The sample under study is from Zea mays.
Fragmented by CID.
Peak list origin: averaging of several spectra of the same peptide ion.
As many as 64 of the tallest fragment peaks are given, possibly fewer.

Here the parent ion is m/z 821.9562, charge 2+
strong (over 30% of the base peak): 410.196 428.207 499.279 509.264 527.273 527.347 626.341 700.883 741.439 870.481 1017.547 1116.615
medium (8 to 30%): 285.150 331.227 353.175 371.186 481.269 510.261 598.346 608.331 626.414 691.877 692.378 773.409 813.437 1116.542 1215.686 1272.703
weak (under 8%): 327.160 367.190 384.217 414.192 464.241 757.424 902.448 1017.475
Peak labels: y3 +ALK 331.23, y5 +PV 527.35, y6 +V 626.41, y7 +D 741.44, y8 +E 870.48, y9 +F 1017.55, y10 +V 1116.62, y11 +V 1215.69, y12 +G 1272.70, y13++ +Q 700.88, y14++ +L 757.42, b3 +ELQ 371.19, b4 +G 428.21, b5 +V 527.27, b6 +V 626.34, b7 +F 773.41, b8 +E 902.45, b9 +D 1017.48, b10 +V 1116.54, y13-H2O++ 691.88, b3-H2O 353.18, b4-H2O 410.20, b5-H2O 509.26, a5 499.28, a6 598.35, parent-NH3++ 813.44, int QGV 285.15, int QGVV 384.22, b5-H2O 13C 510.26, y13-H2O++ 13C 692.38
Peptide matches: {"ELQGVVFEDVPVALK": "99%"}
Modifications: none
Elemental formula: C76H123N17O23
Explained intensity: 93%
Protein match: Probable bifunctional methylthioribulose-1-phosphate dehydratase/enolase-phosphatase E1 (B4G0F3)
Position in protein: 389-403
Species: Zea mays
Residues whose order the peaks leave open: P11-V12, A13-K15